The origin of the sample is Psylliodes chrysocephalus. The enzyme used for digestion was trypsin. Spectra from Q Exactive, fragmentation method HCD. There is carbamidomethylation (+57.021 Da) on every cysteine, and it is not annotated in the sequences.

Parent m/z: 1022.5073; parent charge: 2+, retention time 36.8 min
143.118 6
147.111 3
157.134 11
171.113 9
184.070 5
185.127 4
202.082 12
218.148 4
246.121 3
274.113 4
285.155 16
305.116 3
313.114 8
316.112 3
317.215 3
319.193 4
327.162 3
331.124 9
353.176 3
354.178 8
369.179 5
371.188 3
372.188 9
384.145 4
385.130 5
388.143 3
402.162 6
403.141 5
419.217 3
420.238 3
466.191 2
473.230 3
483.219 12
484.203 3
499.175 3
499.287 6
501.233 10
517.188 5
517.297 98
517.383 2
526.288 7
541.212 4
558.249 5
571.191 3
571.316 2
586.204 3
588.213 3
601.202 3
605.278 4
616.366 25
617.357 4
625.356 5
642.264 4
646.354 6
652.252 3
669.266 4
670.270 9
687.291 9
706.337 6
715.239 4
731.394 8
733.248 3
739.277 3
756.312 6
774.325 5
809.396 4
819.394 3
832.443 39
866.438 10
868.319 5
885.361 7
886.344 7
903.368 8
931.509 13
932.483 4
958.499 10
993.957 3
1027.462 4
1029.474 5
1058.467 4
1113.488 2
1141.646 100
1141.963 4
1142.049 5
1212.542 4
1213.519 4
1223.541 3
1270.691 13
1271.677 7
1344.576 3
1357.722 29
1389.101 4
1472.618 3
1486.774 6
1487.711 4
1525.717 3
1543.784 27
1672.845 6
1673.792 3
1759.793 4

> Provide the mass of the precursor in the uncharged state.
2043.000 Da, the result of (m/z minus 1.00728) times 2.

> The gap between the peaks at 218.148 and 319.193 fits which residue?
Peak-to-peak difference 101.045; matches threonine (T), residue mass 101.048.

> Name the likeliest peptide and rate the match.
AVNSEGESEPLVTDVPTTAK
Confidence: 0.99
Close rivals: none

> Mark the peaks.
y1 = 147.11, y2 = 218.15, y3 = 319.19, y4 = 420.24, y5 = 517.30, y6 = 616.37, y7 = 731.39, y8 = 832.44, y9 = 931.51, y11 = 1141.65, y11(2+) = 571.32, y12 = 1270.69, y13 = 1357.72, y14 = 1486.77, y15 = 1543.78, y16 = 1672.85, b2 = 171.11, b3 = 285.16, b4 = 372.19, b5 = 501.23, b6 = 558.25, b7 = 687.29, b8 = 774.33, b9 = 903.37, b11 = 1113.49, y5-H2O = 499.29, b4-H2O = 354.18, b5-H2O = 483.22, b5-NH3 = 484.20, b7-NH3 = 670.27, b8-H2O = 756.31, b9-H2O = 885.36, b9-NH3 = 886.34, a2 = 143.12, NS-H2O internal = 184.07, NS internal = 202.08, NSE-H2O internal = 313.11, EGE internal = 316.11, NSE internal = 331.12, PLVTD internal = 526.29, PLVTDV internal = 625.36